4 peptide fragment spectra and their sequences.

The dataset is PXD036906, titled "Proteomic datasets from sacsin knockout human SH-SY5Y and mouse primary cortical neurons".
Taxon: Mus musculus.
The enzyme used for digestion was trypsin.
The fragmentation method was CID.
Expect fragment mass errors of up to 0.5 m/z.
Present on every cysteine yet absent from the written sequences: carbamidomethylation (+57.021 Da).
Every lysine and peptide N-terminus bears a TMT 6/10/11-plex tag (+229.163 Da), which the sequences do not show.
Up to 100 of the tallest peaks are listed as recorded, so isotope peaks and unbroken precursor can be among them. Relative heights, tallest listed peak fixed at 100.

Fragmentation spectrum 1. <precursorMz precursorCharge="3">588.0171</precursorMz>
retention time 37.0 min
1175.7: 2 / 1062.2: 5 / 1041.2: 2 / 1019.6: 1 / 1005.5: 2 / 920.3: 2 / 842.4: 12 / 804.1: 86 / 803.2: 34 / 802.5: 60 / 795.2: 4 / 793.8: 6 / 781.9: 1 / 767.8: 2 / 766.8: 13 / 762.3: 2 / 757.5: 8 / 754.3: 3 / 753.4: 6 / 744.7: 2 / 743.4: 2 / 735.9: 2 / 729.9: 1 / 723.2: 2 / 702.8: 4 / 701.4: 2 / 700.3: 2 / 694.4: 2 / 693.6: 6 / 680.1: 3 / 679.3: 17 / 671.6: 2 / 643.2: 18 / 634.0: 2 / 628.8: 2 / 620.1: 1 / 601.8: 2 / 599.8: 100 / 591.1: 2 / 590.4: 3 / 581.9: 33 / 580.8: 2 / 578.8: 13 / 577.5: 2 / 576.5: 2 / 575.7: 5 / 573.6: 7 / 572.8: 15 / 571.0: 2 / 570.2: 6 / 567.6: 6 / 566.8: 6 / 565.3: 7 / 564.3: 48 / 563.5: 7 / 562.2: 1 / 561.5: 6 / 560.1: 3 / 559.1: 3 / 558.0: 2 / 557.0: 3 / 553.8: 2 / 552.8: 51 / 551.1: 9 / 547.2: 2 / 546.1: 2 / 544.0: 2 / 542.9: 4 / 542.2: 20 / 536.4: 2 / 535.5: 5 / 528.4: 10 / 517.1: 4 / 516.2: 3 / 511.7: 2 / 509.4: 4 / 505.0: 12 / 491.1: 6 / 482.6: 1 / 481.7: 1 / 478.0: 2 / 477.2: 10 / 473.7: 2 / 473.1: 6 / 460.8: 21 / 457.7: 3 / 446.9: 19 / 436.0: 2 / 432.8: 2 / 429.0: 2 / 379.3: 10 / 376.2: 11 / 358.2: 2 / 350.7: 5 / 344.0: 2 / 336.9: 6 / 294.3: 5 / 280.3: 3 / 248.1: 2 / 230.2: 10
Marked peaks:
* 350.7 = b2++
* 376.2 = y1+
* 379.3 = b3++
* 460.8 = b4++
* 477.2 = y2+
* 478.0 = y2+ iso1
* 542.2 = b5++
* 564.3 = y3+
* 565.3 = y3+ iso1
* 581.9 = p-H2O+++
* 599.8 = b6++
* 643.2 = b7++
* 679.3 = y4+
* 680.1 = y4+ iso1
* 757.5 = b3+
* 842.4 = y5+
* 1005.5 = y6+
Interpretation: KIGYYDSTK, probability 99%
Error: +0.8 ppm; Protein's organism: Mus musculus

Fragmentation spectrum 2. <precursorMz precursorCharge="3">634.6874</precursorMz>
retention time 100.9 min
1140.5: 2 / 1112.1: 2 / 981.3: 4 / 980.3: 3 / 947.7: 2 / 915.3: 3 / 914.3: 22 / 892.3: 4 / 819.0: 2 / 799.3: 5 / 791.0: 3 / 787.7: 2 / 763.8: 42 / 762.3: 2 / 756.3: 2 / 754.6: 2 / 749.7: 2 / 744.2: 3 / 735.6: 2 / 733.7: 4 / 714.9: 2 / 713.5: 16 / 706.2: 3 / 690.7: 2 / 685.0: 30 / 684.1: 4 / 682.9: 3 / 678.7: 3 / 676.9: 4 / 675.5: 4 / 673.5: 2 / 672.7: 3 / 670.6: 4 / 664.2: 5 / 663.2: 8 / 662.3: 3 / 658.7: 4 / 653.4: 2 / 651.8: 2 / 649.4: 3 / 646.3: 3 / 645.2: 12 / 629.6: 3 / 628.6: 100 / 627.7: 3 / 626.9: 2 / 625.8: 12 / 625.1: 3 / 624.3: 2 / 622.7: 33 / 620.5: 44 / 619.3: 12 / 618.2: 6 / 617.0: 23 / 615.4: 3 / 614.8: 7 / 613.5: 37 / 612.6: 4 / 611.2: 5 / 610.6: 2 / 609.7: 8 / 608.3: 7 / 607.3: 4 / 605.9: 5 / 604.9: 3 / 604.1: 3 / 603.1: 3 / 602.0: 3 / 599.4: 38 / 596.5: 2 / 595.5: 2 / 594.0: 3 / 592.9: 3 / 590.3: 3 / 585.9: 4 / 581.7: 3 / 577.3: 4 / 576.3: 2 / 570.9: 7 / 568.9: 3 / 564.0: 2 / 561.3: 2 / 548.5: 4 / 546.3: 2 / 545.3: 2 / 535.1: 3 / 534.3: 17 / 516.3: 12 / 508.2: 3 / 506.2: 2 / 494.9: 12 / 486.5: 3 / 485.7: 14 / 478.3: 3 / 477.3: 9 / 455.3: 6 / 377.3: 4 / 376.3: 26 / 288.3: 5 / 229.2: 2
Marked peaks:
* 376.3 = y1+
* 377.3 = y1+ iso1
* 477.3 = y2+
* 478.3 = y2+ iso1
* 485.7 = y7-H2O++
* 494.9 = y7++
* 516.3 = y3-H2O+
* 534.3 = y3+
* 535.1 = y3+ iso1
* 620.5 = b9++
* 628.6 = p-H2O+++
* 685.0 = b10++
* 713.5 = b11++
* 762.3 = y5+
* 763.8 = b12++
* 914.3 = b6+
* 915.3 = b6+ iso1
* 1140.5 = b8+
Interpretation: DLVELDPEVEGTK, probability 99%
Error: +0.2 ppm; Protein's organism: Mus musculus

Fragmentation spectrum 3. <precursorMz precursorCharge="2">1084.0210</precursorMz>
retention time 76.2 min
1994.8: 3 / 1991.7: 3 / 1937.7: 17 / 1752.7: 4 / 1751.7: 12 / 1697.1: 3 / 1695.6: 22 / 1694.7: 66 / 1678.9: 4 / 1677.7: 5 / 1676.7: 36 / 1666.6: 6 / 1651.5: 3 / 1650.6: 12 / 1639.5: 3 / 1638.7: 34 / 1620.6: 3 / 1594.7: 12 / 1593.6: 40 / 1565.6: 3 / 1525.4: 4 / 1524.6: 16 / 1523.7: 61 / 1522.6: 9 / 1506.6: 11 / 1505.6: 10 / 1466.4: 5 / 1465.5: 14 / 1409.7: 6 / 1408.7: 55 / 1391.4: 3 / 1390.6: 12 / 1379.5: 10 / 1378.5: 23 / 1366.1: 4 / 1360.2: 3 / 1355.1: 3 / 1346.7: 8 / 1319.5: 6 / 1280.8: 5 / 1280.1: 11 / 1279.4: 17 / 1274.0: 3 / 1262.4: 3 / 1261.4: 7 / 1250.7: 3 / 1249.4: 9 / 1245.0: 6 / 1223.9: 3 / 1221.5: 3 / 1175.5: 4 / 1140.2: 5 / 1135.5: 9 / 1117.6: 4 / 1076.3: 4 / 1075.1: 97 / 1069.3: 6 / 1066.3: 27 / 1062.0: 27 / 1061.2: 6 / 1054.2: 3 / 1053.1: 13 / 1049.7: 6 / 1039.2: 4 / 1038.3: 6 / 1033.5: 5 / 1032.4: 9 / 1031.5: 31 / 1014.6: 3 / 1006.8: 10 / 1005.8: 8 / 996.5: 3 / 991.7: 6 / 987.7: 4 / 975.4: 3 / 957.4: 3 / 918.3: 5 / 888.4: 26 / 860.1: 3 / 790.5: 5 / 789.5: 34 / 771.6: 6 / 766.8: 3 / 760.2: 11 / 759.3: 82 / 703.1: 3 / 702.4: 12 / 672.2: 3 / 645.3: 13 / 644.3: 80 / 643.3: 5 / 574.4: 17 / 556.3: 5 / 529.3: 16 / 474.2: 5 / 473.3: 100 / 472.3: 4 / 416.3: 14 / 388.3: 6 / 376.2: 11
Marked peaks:
* 376.2 = y1+
* 388.3 = a1+
* 416.3 = b1+
* 473.3 = y2+
* 474.2 = y2+ iso1
* 529.3 = b2+
* 556.3 = y3-H2O+
* 574.4 = y3+
* 644.3 = b3+
* 702.4 = y5+
* 759.3 = b4+
* 760.2 = b4+ iso1
* 789.5 = y6+
* 790.5 = y6+ iso1
* 888.4 = b5+
* 957.4 = b6-H2O+
* 975.4 = b6+
* 1014.6 = y8-H2O+
* 1075.1 = p-H2O++
* 1117.6 = b7-H2O+
* 1135.5 = b7+
* 1175.5 = y9-NH3+
* 1221.5 = a8+
* 1378.5 = b9+
* 1379.5 = b9+ iso1
* 1390.6 = y11-H2O+
* 1391.4 = y11-H2O+ iso1
* 1408.7 = y11+
* 1409.7 = y11+ iso1
* 1465.5 = b10+
* 1466.4 = b10+ iso1
* 1505.6 = b11-NH3+
* 1506.6 = y12-NH3+
* 1522.6 = b11+
* 1523.7 = y12+
* 1524.6 = y12+ iso1
* 1593.6 = b12+
* 1594.7 = b12+ iso1
* 1620.6 = y13-H2O+
* 1638.7 = y13+
* 1676.7 = b13-H2O+
* 1694.7 = b13+
* 1695.6 = b13+ iso1
* 1751.7 = y14+
* 1752.7 = y14+ iso1
Interpretation: WIDDESCNESGATPK, probability 99%
Error: -1.4 ppm; Protein's organism: Mus musculus

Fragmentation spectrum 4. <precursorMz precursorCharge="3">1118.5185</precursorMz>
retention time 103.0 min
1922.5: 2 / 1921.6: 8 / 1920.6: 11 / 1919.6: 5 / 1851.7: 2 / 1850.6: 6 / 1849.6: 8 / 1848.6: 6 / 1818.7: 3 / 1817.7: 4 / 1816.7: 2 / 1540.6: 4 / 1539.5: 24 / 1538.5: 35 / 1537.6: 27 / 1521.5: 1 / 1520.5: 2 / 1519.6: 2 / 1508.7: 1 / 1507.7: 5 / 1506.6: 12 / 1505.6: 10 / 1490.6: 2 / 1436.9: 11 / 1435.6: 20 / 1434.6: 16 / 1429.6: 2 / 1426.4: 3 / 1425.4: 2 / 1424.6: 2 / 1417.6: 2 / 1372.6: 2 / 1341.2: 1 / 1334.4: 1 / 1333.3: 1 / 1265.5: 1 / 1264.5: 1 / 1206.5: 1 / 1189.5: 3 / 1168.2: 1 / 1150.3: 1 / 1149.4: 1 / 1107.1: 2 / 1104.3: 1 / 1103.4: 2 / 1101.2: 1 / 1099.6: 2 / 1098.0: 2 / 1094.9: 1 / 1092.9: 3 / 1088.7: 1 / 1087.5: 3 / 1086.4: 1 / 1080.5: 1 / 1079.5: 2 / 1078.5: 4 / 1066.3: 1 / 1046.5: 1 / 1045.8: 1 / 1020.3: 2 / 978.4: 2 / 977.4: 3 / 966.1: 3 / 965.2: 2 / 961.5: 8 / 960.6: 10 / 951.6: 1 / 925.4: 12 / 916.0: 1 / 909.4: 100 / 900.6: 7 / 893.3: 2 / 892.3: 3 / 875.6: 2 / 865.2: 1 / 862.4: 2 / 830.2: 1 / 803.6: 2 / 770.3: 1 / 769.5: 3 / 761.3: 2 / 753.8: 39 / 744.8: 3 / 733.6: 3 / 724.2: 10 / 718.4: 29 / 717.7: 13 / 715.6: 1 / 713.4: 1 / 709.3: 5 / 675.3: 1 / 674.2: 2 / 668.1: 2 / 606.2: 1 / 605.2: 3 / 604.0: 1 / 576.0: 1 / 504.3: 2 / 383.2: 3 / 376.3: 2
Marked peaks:
* 376.3 = y1+
* 605.2 = y3+
* 606.2 = y3+ iso1
* 674.2 = b4+
* 675.3 = b4+ iso1
* 717.7 = y10++
* 753.8 = y11++
* 892.3 = b6+
* 893.3 = b6+ iso1
* 909.4 = y14++
* 960.6 = b15++
* 977.4 = y6+
* 978.4 = y6+ iso1
* 1020.3 = b7+
* 1078.5 = y7+
* 1079.5 = y7+ iso1
* 1425.4 = b23++
* 1434.6 = y10+
* 1505.6 = y11+
* 1537.6 = b11+
* 1816.7 = y14+
* 1848.6 = b14+
* 1919.6 = b15+
Interpretation: SPEMSMQEDCIPDVAPMQTDEQTQK, probability 99%
Error: -0.0 ppm; Protein's organism: Mus musculus